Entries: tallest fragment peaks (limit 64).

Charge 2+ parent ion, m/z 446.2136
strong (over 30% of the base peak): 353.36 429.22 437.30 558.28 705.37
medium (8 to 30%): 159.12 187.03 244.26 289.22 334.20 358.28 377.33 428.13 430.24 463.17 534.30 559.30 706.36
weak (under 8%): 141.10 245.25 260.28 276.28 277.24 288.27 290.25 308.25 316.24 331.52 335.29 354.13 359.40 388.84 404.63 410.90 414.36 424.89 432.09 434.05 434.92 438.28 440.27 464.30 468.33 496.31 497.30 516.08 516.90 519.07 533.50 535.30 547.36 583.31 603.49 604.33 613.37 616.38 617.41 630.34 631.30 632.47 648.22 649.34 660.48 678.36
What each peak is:
y6	705.37
y6^2	353.36
y5	558.28
precursor-H2O^2	437.30
y4	429.22
b3	334.20
y6 isotope	706.36
b2	187.03
y3	358.28
y4 isotope	430.24
b4	463.17
a2	159.12
y5 isotope	559.30
b5	534.30
y2	244.26
b6	648.22
b5 isotope	535.30
b6-H2O	630.34
y3 isotope	359.40
b4 isotope	464.30
b6 isotope	649.34
Proposed peptides:
* DAFEANPK: 99%
Modified residues: none
Elemental formula: C39H58N10O14
Theoretical neutral mass: 890.4134 Da
Mass error: -0.8 ppm
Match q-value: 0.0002
Neutral mass: 890.413 Da

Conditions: The sample is from Magallana gigas. The sample: material: gill mitochondria; extract: phosphoprotein-enriched mitochondrial proteins. For digestion, trypsin was used. Fragment tolerance: 0.5 m/z.